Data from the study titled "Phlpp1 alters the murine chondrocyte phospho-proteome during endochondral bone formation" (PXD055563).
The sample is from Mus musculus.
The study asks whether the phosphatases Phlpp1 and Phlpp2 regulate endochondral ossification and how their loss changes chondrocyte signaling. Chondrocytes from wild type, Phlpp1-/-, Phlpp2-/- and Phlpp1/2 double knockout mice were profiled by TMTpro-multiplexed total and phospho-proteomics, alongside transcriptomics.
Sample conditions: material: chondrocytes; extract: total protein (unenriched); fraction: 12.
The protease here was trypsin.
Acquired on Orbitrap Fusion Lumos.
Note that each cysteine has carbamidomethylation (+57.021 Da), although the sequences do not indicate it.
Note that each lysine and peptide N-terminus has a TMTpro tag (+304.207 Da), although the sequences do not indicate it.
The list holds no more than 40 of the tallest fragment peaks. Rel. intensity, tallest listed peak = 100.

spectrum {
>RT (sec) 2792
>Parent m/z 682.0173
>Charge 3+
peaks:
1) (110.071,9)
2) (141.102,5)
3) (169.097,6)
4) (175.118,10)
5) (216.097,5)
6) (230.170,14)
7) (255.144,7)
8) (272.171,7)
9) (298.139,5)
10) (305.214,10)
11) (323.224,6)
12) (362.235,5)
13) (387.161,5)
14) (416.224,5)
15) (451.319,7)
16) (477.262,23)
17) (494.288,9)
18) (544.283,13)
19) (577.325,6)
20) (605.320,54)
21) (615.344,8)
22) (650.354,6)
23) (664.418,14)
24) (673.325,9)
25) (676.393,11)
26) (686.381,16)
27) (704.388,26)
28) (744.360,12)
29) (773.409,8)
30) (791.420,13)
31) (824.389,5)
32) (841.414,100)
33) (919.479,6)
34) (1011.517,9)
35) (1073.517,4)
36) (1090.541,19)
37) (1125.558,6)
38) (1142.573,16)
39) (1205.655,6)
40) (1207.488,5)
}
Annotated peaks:
175.118 y1 +R
272.171 y2 +P
416.224 y4 +GS
544.283 y5 +Q
673.325 y6 +E
744.360 y7 +A
841.414 y8 +P
1011.517 y10 +GL
1125.558 y11 +N
362.235 b1 +G
477.262 b2 +D
605.320 b3 +Q
704.388 b4 +V
791.420 b5 +S
919.479 b6 +Q
1090.541 b8 +NG
255.144 y2-NH3
824.389 y8-NH3
686.381 b4-H2O
773.409 b5-H2O
1073.517 b8-NH3
577.325 a3
676.393 a4
141.102 int(PA-CO)
169.097 int(PA)
216.097 int(SQ)
298.139 int(PAE)
387.161 int(SQNG)
305.214 whole tag
Proposed peptides:
* GDQVSQNGLPAEQGSPR, 99%
Modified residues: only the fixed ones | Chemical formula: C78[13C]7H139N25[15N]2O31 | Theoretical neutral mass: 2043.0306 Da | Mass error: -0.3 ppm | Matched intensity: 81% | Cleavages seen: 15 of 16 | Source protein: Spectrin beta chain, non-erythrocytic 1 (Sptbn1, Q62261) | Protein positions: 2123-2139 | Order taken from the database: G14-S15